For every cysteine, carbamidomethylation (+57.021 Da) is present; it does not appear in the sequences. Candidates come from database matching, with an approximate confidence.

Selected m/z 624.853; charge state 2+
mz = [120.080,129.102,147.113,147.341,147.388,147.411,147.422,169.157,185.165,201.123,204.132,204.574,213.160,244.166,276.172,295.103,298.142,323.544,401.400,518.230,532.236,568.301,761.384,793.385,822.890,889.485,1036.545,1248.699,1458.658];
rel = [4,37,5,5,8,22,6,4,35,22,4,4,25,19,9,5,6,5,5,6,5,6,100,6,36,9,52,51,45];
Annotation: 147.113 y1 +K | 244.166 y2 +P | 761.384 y6 | 889.485 y7 +K | 1036.545 y8 +F | 568.301 y9^2 +V | 213.160 b2 +IV | 129.102 y1-H2O | 185.165 a2 | 1248.699 parent | 276.172 internal FK | 120.080 imm F
Peptide call: IVFKPYQEPK
Est. probability: 0.99
Other contenders: n/a
Modified residues: none
Explained intensity: 64%
Cleavages seen: 6 of 9
Order not shown by the fragments: P5-E8

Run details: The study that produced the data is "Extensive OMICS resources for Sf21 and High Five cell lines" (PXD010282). Species in the dataset: Spodoptera frugiperda and Trichoplusia ni. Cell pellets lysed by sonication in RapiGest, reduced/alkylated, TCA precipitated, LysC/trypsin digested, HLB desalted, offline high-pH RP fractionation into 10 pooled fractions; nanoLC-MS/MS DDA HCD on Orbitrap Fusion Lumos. Experimental condition: strain: High Five; material: cells; extract: tryptic peptides, high pH reversed-phase prefractionated; method: MaxQuant Andromeda peak list, HCD FTMS. Enzyme used for proteolysis: trypsin. Charge deconvolution was applied to those fragments whose charge was readable.